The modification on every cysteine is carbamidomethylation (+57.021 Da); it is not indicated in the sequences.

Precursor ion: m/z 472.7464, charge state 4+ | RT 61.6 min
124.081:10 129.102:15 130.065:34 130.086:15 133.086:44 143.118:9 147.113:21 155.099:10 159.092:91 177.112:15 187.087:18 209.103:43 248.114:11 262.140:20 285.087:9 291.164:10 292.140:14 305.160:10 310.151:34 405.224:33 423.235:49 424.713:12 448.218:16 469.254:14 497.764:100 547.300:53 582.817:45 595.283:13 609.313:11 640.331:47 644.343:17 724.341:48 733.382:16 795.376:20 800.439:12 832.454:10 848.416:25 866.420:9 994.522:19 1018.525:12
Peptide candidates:
  HATLWDAVGHRPVWDK [almost certain, 99%]
Mods: none
Mass error: +1.3 ppm
Share of listed intensity explained: 74%
Bonds covered: 13 of 15
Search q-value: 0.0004
From protein: Echinoderm microtubule-associated protein-like 1 (Eml1, Q05BC3)
Location: 565-580
Organism: Mus musculus
Neutral mass: 1886.956 Da
Residues the ladder does not order: H1-A2, P12-V13
Ion assignments: [(129.102, "y1-H2O"), (130.086, "y1-NH3"), (147.113, "y1"), (159.092, "imm. W"), (209.103, "b2"), (262.140, "y2"), (292.140, "b3-H2O"), (305.160, "b5++"), (310.151, "b3"), (405.224, "b4-H2O"), (423.235, "b4"), (448.218, "y3"), (469.254, "y7++"), (497.764, "y8++"), (547.300, "y9++"), (582.817, "y10++"), (609.313, "b5"), (640.331, "y11++"), (644.343, "y5"), (724.341, "b6"), (795.376, "b7"), (800.439, "y6"), (994.522, "y8")]

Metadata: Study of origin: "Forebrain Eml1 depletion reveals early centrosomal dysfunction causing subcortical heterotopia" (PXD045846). Organism(s): Mus musculus. Recorded for this sample: strain: Neuro2A; material: cells; genotype: BioID-EML1 wild type; treatment: biotin; dose: 0.05 mM; extract: streptavidin pull-down of biotinylated proteins. Protease for the digest: trypsin. Fragmentation: HCD; instrument: Q Exactive.